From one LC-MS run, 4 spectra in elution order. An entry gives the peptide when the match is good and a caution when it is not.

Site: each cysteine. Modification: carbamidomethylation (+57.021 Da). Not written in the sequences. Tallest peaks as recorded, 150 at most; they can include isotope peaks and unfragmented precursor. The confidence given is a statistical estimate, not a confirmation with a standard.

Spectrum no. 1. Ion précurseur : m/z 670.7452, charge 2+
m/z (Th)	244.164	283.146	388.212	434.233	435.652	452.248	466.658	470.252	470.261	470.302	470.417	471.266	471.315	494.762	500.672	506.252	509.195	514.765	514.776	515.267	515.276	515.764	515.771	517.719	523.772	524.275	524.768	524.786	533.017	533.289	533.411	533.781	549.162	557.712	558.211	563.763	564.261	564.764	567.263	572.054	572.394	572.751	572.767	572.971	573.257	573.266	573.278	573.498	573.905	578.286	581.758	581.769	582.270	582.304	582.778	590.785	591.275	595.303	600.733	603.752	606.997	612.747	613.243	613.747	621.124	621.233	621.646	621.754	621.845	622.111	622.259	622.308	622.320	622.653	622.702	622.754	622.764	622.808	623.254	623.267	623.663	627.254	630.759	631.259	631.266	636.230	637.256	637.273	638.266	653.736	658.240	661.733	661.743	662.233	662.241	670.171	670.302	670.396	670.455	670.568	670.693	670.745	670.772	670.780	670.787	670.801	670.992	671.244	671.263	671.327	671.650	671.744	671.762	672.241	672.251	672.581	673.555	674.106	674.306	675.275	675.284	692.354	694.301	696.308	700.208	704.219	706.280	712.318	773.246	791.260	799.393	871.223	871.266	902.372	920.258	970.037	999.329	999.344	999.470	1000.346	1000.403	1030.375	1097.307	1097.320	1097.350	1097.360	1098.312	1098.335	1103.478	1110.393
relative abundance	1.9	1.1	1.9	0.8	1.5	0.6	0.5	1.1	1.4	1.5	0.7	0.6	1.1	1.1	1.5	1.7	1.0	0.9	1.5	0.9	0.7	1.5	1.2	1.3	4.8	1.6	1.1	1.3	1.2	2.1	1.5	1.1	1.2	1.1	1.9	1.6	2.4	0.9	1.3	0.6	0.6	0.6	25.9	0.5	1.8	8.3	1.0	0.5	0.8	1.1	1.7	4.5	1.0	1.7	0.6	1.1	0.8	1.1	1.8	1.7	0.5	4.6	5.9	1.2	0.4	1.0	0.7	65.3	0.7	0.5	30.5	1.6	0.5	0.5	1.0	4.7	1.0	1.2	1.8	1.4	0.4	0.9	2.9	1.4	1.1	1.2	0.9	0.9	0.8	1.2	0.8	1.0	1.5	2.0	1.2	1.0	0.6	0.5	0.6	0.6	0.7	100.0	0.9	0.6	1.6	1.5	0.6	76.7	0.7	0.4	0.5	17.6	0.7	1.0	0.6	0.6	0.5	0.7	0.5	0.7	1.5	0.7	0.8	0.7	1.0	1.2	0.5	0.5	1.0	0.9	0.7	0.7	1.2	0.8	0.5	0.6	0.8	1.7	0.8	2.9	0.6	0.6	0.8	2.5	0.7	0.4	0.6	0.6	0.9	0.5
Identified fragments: none made
Ranking: no confident match

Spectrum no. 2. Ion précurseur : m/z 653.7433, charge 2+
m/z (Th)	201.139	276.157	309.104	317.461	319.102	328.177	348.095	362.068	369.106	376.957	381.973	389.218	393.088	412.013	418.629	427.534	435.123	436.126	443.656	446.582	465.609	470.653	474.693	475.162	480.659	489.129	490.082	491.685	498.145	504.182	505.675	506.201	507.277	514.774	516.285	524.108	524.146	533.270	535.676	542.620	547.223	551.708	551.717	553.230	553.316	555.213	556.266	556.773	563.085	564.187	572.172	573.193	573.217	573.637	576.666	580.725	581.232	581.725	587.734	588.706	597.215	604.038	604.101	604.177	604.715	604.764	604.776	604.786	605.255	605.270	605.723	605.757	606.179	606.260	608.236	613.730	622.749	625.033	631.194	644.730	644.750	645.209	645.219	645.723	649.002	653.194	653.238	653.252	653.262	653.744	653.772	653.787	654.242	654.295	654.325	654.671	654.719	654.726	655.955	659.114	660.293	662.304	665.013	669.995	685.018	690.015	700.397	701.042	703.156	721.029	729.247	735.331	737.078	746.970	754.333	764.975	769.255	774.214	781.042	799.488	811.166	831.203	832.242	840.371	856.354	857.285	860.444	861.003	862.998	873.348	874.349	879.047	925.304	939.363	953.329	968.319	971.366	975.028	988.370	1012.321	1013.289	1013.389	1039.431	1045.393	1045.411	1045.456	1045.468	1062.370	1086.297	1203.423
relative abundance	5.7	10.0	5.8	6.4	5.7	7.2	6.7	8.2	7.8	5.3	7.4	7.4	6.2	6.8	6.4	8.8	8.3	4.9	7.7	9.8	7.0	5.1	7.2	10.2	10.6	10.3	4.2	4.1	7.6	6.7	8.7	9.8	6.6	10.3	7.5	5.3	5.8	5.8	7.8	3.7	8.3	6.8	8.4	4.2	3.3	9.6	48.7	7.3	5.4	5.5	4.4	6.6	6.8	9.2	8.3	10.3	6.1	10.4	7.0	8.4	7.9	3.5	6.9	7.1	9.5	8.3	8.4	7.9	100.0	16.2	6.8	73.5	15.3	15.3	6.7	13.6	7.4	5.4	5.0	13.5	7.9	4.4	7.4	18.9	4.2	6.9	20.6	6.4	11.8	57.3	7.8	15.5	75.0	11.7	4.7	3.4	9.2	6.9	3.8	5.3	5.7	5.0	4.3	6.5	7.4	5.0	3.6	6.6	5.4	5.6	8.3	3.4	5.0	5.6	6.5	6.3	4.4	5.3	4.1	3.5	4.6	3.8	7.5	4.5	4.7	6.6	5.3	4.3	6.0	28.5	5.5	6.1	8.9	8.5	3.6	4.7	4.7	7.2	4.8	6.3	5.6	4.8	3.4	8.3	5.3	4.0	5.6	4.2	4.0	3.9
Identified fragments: 389.22 y4 | 533.27 y6 | 873.35 y8 | 988.37 y9 | 1045.39 y10 | 319.10 b3 | 774.21 b6 | 971.37 y9-NH3 | 604.76 precursor-H3PO4(2+) | 644.73 precursor-H2O(2+) | 645.22 precursor-NH3(2+) | 653.74 precursor(2+) | 654.24 precursor(2+) 13C | 874.35 y8 13C
Ranking:
- NM(ox)GDPY(ph)GSGGQK (confidence 40%)

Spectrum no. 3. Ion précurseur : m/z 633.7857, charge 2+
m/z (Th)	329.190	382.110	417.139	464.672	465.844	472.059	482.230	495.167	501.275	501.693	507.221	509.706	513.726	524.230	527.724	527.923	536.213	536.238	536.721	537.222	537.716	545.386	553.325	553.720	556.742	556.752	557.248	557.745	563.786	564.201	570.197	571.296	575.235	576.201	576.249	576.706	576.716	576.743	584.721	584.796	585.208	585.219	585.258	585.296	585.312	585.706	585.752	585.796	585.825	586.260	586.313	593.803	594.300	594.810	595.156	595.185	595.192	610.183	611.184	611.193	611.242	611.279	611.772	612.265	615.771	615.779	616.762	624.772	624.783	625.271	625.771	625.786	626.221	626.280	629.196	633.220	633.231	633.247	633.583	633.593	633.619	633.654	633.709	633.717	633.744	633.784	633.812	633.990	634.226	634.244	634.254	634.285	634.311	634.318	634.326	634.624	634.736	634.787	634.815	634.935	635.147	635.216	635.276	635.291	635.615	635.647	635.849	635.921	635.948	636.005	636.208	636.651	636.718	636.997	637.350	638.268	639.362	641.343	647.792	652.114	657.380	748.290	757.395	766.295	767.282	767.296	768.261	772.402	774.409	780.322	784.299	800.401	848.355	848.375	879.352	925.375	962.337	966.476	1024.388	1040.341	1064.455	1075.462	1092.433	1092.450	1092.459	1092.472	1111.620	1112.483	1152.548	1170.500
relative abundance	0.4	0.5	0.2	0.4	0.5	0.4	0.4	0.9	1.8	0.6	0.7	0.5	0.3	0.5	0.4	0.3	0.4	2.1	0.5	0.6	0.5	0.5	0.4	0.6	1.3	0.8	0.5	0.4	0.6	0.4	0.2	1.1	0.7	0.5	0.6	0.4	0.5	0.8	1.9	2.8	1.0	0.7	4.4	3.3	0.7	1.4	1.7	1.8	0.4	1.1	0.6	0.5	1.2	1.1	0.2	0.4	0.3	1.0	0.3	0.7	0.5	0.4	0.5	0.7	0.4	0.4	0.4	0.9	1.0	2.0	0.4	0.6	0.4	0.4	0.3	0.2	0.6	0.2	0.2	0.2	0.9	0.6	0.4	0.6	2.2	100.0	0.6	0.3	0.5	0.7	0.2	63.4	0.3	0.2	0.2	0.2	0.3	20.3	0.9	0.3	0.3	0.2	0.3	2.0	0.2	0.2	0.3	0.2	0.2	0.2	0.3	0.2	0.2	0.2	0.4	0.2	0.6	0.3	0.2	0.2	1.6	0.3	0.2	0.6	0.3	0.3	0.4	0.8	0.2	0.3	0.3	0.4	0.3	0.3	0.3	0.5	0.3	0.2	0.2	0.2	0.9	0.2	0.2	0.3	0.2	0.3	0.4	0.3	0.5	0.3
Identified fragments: 501.28 y5 | 657.38 y6 | 329.19 y6(2+) | 772.40 y7 | 1112.48 y9 | 556.75 y9(2+) | 585.26 y10(2+) | 495.17 b4 | 610.18 b5 | 766.30 b6 | 1092.45 b10 | 639.36 y6-H2O | 576.25 y10-H2O(2+) | 576.74 y10-NH3(2+) | 748.29 b6-H2O | 537.72 b10-H2O(2+) | 1064.46 a10 | 584.80 precursor-H3PO4(2+) | 624.78 precursor-H2O(2+) | 625.27 precursor-NH3(2+) | 633.78 precursor(2+) | 557.25 y9(2+) 13C | 557.75 y9(2+) 13C2 | 611.18 b5 13C | 625.77 precursor-NH3(2+) 13C | 767.30 b6 13C
Ranking:
- PGPY(ph)DRPGTAR (confidence 99%)

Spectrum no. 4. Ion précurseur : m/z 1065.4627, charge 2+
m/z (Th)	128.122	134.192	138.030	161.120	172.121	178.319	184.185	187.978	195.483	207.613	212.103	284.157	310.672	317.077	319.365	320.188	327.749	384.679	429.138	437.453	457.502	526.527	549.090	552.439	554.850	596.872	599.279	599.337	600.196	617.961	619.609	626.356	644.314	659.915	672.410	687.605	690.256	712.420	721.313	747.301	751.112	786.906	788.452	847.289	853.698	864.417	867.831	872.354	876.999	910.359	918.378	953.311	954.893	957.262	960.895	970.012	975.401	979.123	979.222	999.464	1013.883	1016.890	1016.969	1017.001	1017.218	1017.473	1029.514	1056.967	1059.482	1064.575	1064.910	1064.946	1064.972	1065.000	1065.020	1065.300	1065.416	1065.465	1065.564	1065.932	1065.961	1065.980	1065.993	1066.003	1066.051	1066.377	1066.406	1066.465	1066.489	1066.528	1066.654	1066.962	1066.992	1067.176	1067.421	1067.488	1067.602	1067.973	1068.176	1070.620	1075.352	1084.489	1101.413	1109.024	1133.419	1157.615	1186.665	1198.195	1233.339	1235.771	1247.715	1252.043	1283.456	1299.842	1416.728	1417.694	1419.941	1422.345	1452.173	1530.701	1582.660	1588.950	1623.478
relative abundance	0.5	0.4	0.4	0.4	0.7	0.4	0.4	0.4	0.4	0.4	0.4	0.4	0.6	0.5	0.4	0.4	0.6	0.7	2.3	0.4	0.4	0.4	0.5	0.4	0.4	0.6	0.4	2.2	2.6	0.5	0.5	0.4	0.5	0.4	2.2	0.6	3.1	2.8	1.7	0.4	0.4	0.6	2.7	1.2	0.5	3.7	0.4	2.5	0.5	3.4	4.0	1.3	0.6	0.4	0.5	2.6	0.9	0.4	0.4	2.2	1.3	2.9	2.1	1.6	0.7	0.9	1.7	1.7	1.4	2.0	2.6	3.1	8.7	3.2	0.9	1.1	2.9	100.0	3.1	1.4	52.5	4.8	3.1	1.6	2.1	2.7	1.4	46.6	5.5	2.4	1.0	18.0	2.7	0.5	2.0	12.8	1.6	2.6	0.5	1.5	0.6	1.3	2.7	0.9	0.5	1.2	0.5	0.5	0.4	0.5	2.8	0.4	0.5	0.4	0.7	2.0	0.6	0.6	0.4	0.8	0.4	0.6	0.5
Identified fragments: 429.14 y3 | 600.20 y5 | 599.34 b5 | 712.42 b6 | 1157.62 b11 | 1530.70 b14 | 1056.97 precursor-NH3(2+)
Ranking:
- KLEEVLSTEGAEEN(deam)GNS(ph)DK (confidence 30%)

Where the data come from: This one is from Homo sapiens. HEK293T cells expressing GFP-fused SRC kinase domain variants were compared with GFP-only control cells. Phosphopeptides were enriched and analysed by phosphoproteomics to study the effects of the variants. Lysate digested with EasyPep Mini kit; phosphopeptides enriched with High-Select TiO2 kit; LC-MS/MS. Conditions of this sample: strain: HEK293T; material: cell lysate; extract: TiO2 phosphopeptide enrichment. enzyme=trypsin.